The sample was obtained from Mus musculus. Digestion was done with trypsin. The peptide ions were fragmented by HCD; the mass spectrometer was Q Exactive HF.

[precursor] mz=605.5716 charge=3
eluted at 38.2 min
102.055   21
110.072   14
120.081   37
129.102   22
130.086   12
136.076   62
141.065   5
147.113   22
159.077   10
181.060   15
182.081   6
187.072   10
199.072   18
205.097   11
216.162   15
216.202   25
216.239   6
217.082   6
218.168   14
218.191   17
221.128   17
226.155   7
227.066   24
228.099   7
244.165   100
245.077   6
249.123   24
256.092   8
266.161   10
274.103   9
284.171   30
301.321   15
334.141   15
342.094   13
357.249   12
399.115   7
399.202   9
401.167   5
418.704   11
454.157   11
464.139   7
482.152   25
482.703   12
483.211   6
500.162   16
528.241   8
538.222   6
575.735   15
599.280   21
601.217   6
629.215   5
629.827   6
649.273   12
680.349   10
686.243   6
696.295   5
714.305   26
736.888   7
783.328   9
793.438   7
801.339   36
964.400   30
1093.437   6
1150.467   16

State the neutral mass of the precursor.
Taking the proton mass 1.00728 off the m/z and then multiplying by 3 gives 1813.693 Da.

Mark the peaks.
147.113 (y_1+ +K), 284.171 (y_2+ +H), 399.202 (y_3+ +D), 528.241 (y_4+ +E), 599.280 (y_5+ +A), 714.305 (y_6+ +D), 801.339 (y_7+ +S), 401.167 (y_7++), 964.400 (y_8+ +Y), 482.703 (y_8++), 1093.437 (y_9+ +E), 1150.467 (y_10+ +G), 575.735 (y_10++), 649.273 (y_11++ +F), 245.077 (b_2+ +ED), 129.102 (y_1-H2O+), 130.086 (y_1-NH3+), 266.161 (y_2-H2O+), 696.295 (y_6-H2O+), 783.328 (y_7-H2O+), 538.222 (y_9-H2O++), 227.066 (b_2-H2O+), 342.094 (b_3-H2O+), 399.115 (b_4-H2O+), 500.162 (b_5-H2O+), 102.055 (a_1+), 217.082 (a_2+), 141.065 (internal GT-H2O), 159.077 (internal GT), 187.072 (internal GE), 205.097 (internal FG), 221.128 (internal TF-CO), 249.123 (internal TF), 256.092 (internal DGT-H2O), 274.103 (internal DGT), 334.141 (internal FGE), 110.072 (imm. H), 120.081 (imm. F), 136.076 (imm. Y)

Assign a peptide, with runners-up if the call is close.
EDDGTFGEYSDAEDHK (very high, 99%)

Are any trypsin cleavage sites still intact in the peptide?
None were missed.